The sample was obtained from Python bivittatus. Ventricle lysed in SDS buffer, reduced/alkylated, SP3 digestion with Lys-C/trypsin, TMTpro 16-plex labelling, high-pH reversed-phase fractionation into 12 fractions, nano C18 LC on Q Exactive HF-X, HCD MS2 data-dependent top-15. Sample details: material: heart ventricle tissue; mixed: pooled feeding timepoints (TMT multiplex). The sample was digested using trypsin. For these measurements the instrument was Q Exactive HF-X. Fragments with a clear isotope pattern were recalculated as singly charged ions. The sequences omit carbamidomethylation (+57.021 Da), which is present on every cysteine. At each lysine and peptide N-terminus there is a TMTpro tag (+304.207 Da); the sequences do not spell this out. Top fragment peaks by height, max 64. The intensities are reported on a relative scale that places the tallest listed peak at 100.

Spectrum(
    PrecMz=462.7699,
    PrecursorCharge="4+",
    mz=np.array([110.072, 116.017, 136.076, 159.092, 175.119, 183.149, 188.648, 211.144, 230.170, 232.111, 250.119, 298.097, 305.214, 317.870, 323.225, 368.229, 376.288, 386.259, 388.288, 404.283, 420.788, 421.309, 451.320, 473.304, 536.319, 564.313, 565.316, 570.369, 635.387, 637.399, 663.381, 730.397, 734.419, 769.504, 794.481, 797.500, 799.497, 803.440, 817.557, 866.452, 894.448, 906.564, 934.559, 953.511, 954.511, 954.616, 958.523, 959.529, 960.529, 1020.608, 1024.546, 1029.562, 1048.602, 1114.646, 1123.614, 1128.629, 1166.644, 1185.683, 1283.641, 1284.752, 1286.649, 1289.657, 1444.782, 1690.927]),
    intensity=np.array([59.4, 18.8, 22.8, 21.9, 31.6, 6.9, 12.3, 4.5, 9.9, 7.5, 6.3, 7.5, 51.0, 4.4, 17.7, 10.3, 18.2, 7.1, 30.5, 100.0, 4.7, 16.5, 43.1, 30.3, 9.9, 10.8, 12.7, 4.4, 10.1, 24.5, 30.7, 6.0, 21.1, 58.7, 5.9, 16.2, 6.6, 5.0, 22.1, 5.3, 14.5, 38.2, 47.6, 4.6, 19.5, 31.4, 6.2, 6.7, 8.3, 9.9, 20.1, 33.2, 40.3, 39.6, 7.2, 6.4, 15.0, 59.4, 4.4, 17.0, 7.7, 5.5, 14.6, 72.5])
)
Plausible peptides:
1. VCVACHKPIR, probability 0.99
Formula: C68[13C]14H140N20[15N]4O19S2; Calculated mass: 1847.0519 Da; Mass error: -0.8 ppm; Protein match: PDZ and LIM domain protein 5-like (LOC103062788, A0A9F2WB60); Position in protein: 431-440; Organism: Python bivittatus; Cleavage: one end was not made by the enzyme
Labelled peaks:
- y1, 175.12
- y4, 817.56
- y5, 954.62
- y6, 1114.65
- y7, 1185.68
- y8, 1284.75
- y9, 1444.78
- b1, 404.28
- b2, 564.31
- b3, 663.38
- b4, 734.42
- b5, 894.45
- y3-NH3, 368.23
- a1, 376.29
- a2, 536.32
- a3, 635.39
- a5, 866.45
- internal CHK, 730.40
- imm(H), 110.07
- tag ion, 305.21